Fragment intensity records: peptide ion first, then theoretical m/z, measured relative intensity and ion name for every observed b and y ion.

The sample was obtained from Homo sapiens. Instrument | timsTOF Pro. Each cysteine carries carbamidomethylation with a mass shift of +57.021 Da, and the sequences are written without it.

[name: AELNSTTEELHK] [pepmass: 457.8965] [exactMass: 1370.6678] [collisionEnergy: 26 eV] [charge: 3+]
* 284.172 -> 63 = y2
* 314.171 -> 56 = b3
* 378.698 -> 49 = y6^2
* 397.256 -> 52 = y3
* 429.222 -> 50 = y7^2
* 472.738 -> 94 = y8^2
* 526.298 -> 59 = y4
* 529.759 -> 100 = y9^2
* 586.301 -> 35 = y10^2
* 655.341 -> 38 = y5
* 756.389 -> 60 = y6
* 857.436 -> 35 = y7
* 944.468 -> 32 = y8
* 1058.511 -> 16 = y9

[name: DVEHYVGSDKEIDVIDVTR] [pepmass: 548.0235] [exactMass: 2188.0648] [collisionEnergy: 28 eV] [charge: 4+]
* 276.167 -> 80 = y2
* 344.145 -> 60 = b3
* 375.235 -> 38 = y3
* 481.204 -> 91 = b4
* 490.262 -> 43 = y4
* 603.346 -> 40 = y5
* 630.281 -> 48 = b11^2
* 644.267 -> 42 = b5
* 686.823 -> 100 = b12^2
* 702.414 -> 38 = y6
* 743.336 -> 83 = b6
* 744.336 -> 61 = b13^2
* 793.870 -> 55 = b14^2
* 800.357 -> 47 = b7
* 817.441 -> 43 = y7
* 887.389 -> 41 = b8
* 1002.416 -> 28 = b9
* 1259.554 -> 29 = b11

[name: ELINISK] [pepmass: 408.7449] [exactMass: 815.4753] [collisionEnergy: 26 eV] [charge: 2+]
* 234.145 -> 35 = y2
* 243.134 -> 35 = b2
* 347.229 -> 85 = y3
* 356.218 -> 26 = b3
* 461.272 -> 90 = y4
* 470.261 -> 44 = b4
* 574.356 -> 100 = y5
* 687.440 -> 16 = y6